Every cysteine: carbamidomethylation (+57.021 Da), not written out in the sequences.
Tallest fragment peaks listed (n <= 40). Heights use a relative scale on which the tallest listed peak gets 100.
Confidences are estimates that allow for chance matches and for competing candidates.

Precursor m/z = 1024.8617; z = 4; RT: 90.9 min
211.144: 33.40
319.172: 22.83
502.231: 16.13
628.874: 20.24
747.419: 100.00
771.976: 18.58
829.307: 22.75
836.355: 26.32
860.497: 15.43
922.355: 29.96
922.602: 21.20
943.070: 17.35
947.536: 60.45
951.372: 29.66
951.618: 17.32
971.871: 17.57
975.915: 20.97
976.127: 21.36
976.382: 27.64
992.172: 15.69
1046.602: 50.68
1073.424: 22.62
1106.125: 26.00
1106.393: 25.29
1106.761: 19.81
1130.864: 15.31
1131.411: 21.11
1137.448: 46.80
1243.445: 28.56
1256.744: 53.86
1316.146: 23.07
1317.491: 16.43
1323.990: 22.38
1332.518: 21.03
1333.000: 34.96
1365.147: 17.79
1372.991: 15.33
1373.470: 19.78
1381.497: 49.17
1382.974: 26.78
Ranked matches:
1. VDS[Phospho]EGDFS[Phospho]ENDDAAGDFRS[Phospho]GDEEFKGEDELCDSGR, 0.45
2. other, 0.55
Measured neutral mass: 4095.418 Da
Fragment assignments:
211.144: 33.40 n/a
319.172: 22.83 y3
502.231: 16.13 n/a
628.874: 20.24 n/a
747.419: 100.00 n/a
771.976: 18.58 n/a
829.307: 22.75 n/a
836.355: 26.32 y7
860.497: 15.43 n/a
922.355: 29.96 n/a
922.602: 21.20 n/a
943.070: 17.35 n/a
947.536: 60.45 n/a
951.372: 29.66 y8
951.618: 17.32 n/a
971.871: 17.57 n/a
975.915: 20.97 n/a
976.127: 21.36 n/a
976.382: 27.64 n/a
992.172: 15.69 n/a
1046.602: 50.68 n/a
1073.424: 22.62 n/a
1106.125: 26.00 n/a
1106.393: 25.29 n/a
1106.761: 19.81 n/a
1130.864: 15.31 n/a
1131.411: 21.11 n/a
1137.448: 46.80 y10
1243.445: 28.56 n/a
1256.744: 53.86 n/a
1316.146: 23.07 n/a
1317.491: 16.43 n/a
1323.990: 22.38 n/a
1332.518: 21.03 n/a
1333.000: 34.96 n/a
1365.147: 17.79 n/a
1372.991: 15.33 n/a
1373.470: 19.78 n/a
1381.497: 49.17 n/a
1382.974: 26.78 n/a

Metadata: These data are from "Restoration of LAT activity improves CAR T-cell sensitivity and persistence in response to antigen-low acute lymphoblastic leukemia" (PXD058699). Sample: Homo sapiens. The protease used was trypsin. The peptide ions were fragmented by HCD; the mass spectrometer was Q Exactive HF-X.